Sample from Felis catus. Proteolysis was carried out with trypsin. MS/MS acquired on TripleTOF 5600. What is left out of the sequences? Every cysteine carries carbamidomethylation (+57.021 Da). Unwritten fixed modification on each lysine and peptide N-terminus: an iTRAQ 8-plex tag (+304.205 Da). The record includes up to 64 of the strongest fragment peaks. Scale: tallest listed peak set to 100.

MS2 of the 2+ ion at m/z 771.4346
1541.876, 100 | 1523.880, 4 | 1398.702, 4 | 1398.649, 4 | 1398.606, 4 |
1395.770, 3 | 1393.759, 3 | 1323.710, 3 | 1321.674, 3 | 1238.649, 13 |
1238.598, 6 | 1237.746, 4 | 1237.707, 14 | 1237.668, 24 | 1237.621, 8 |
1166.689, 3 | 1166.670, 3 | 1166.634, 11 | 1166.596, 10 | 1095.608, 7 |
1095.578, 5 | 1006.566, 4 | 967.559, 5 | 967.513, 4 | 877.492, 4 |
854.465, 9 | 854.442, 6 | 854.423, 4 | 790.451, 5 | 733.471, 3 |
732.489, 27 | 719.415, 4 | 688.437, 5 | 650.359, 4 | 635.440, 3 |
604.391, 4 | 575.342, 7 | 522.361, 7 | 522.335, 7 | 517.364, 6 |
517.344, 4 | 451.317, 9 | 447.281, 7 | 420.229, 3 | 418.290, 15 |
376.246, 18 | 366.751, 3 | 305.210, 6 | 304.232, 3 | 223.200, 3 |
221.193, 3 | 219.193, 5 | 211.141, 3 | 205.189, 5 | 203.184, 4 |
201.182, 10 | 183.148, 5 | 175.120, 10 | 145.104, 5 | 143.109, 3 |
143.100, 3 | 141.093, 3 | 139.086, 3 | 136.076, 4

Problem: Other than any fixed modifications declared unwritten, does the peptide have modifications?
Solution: No modification to report.

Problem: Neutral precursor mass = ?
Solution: Mass (neutral) 1540.855 Da, computed as (m/z − 1.00728) × 2.

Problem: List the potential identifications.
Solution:
* AAQLGFGGVYVR (near certain, 99%)

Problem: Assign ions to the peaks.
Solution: 136.076 immonium Y, 175.120 y1+, 305.210 cleaved tag, 376.246 b1+, 420.229 y3-NH3+, 447.281 b2+, 575.342 b3+, 650.359 y6+, 688.437 b4+, 854.442 y8+, 1006.566 b8+, 1095.608 y10+, 1166.634 y11+, 1541.876 p+

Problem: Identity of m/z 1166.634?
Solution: m/z 1166.634, ion y11+, the last 11 residues (AQLGFGGVYVR), charge 1+.

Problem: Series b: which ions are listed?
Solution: b1, b2, b3, b4 and b8.